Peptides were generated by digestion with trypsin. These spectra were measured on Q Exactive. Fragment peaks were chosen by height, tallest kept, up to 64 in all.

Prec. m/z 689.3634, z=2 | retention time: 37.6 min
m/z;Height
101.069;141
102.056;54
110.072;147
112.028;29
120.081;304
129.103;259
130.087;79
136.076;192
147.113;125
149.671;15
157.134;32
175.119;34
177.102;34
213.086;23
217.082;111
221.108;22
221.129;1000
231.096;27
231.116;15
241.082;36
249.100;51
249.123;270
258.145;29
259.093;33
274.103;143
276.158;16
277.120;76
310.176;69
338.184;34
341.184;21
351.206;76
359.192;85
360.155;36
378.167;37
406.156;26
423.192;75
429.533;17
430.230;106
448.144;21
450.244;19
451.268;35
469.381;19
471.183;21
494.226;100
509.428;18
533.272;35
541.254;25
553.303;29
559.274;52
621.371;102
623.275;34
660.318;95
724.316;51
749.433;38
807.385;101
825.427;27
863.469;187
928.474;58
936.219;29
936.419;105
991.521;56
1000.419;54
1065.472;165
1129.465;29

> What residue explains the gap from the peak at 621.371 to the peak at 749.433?
Here the gap is 128.062, a match for glutamine (Q) with its residue mass of 128.059.

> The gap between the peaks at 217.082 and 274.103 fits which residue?
The distance between the peaks is 57.021, which fits the residue mass of glycine (G), 57.021.

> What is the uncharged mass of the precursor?
Take the m/z, subtract 1.00728, multiply what remains by 2, and you get 1376.712 Da.

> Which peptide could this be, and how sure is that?
TDGLQNQGIIYR
Conf.: almost certain, 99%

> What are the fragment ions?
immonium Y 136.076; y1 175.119; b2 217.082; b3 274.103; y2 338.184; y3 451.268; y5 621.371; y6 749.433; y7 863.469; y8 991.521
Probably mixed in: TFEEFTEAM(+15.99)EK (2+), giving y1 147.113; b2 249.123; y2 276.158; b3 378.167; y3 423.192; y4 494.226; y5 623.275; y6 724.316; y9 1129.465